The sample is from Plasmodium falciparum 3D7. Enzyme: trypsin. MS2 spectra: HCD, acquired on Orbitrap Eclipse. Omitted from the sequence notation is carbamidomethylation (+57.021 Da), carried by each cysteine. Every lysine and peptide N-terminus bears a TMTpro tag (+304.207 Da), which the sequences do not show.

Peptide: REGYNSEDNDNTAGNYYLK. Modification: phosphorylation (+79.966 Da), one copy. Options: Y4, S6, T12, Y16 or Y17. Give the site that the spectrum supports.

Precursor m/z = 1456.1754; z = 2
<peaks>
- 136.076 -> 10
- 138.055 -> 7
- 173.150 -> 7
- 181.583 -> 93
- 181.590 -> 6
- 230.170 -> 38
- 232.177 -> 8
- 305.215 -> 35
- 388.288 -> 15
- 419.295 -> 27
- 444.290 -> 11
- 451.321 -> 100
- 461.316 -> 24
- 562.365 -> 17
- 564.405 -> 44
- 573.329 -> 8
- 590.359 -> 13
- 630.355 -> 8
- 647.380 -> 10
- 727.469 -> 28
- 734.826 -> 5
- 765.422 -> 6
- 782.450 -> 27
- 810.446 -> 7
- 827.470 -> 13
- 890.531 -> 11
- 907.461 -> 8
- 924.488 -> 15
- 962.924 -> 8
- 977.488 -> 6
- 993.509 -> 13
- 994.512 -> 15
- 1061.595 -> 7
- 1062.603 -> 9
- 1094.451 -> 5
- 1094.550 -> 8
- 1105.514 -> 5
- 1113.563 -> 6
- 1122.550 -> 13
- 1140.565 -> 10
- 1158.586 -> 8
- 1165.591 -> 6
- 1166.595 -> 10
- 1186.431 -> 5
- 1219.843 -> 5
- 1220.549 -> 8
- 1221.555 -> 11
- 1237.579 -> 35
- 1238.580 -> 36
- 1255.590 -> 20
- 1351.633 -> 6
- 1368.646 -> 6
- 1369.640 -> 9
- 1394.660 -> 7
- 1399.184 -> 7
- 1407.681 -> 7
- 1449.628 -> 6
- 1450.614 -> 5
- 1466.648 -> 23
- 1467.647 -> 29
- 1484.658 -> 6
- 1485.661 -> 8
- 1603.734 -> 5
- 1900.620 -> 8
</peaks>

y4 at 890.531 and y6 at 1061.595 can be matched with the modification on T12, but not with it on Y16. Putting the modification on T12 matches y3 at 727.469, y4 at 890.531 and y6 at 1061.595; putting it on Y17 does not. ion(s): b7 at 1140.565, b8 at 1255.590 and b9 at 1369.640 | fits: T12 | does not fit: S6. The modified site is T12, giving REGYNSEDNDNT[Phospho]AGNYYLK.

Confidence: very strong
Explained peaks: 136.076 (imm. Y); 305.215 (intact tag); 451.321 (y1); 461.316 (b1); 562.365 (a2); 564.405 (y2); 573.329 (b2-NH3); 590.359 (b2); 630.355 (b3-NH3); 647.380 (b3); 727.469 (y3); 782.450 (a4); 810.446 (b4); 890.531 (y4); 907.461 (b5-NH3); 924.488 (b5); 993.509 (b6-H2O); 994.512 (b6-H2O iso1); 1061.595 (y6); 1062.603 (y6 iso1); 1122.550 (b7-H2O); 1140.565 (b7); 1237.579 (b8-H2O); 1238.580 (b8-H2O iso1); 1255.590 (b8); 1351.633 (b9-H2O); 1369.640 (b9); 1466.648 (b10-H2O); 1467.647 (b10-H2O iso1); 1484.658 (b10); 1485.661 (b10 iso1)